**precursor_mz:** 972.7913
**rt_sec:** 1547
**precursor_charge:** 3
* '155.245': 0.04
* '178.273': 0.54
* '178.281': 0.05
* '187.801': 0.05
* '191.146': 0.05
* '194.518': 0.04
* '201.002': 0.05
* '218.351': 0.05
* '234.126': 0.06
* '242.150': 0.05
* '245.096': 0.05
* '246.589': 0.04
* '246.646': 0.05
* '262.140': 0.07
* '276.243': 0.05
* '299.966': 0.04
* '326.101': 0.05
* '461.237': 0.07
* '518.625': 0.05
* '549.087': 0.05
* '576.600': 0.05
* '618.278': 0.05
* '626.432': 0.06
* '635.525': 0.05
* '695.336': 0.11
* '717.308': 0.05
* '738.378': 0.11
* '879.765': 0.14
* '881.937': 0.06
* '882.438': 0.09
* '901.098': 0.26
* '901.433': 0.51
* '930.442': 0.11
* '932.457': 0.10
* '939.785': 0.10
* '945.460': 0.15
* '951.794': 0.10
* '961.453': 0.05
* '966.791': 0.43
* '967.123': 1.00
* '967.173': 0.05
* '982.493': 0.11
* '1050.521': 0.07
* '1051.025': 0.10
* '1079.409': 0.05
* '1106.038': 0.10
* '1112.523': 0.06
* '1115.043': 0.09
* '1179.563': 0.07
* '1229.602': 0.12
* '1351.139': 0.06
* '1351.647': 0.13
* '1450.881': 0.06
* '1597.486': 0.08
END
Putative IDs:
1) QSPM(+15.99)VEEHVTSAEERPIVADSFAQDK - fairly high
PTMs: oxidation on M4
Molecular formula: C123H194N34O46S
Precursor mass error: -3.0 ppm
Matched intensity: 55%
Neutral mass: 2915.352 Da
Residues the ladder does not order: Q1-S2, P3-V5, H8-V9, S11-E13, E14-D20, S21-F22, A23-Q24, D25-K26
Ions assigned: y2 262.140, y4 461.237, y6 695.336, y13++ 738.378, y16++ 881.937, y16++ 13C 882.438, y24+++ 901.098, y24+++ 13C 901.433, y17++ 932.457, p-H2O+++ 966.791, p-NH3+++ 967.123, y19++ 1050.521, y19++ 13C 1051.025, y20-H2O++ 1106.038, y20++ 1115.043, y21++ 1179.563, y24++ 1351.139, y24++ 13C 1351.647

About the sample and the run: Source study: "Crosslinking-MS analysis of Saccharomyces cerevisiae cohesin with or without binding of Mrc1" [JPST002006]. Source species: Saccharomyces cerevisiae. The sample: material: purified proteins (cohesin, Tof1-Csm3, Chl1); treatment: with Mrc1; extract: size exclusion chromatography crosslink enrichment; fraction: SEC fraction 7. The peptides come from proteins digested with trypsin. Spectra from Orbitrap Fusion Lumos.